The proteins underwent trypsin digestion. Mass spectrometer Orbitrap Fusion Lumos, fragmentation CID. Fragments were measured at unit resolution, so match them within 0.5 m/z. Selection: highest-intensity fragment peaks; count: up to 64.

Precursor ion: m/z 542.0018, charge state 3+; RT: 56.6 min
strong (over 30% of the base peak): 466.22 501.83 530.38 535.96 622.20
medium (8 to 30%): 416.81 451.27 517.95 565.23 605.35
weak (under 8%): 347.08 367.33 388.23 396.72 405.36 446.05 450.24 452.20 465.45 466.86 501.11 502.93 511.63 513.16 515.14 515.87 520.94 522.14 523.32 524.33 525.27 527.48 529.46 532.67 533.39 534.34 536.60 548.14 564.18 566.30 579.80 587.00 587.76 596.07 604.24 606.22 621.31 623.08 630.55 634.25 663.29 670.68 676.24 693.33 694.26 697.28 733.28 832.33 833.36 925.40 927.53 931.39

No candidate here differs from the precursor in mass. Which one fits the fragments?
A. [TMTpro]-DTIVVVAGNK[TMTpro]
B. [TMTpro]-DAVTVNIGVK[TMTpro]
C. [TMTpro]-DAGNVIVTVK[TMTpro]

[TMTpro]-DTIVVVAGNK[TMTpro] (A).

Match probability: 99%
Annotation: b7++ = 501.83, b6++ = 466.22, b8++ = 530.38, y3 = 622.20, precursor-H2O+++ = 535.96, y2 = 565.23, b5++ = 416.81, y3-NH3 = 605.35, y1 = 451.27, y4 = 693.33, b5 = 832.33, y5++ = 396.72, y3 iso1 = 623.08, b6 = 931.39, y4-NH3 = 676.24, y4++ = 347.08, b4 = 733.28, y3-H2O = 604.24, y4 iso1 = 694.26, b5 iso1 = 833.36, y2 iso1 = 566.30, y1 iso1 = 452.20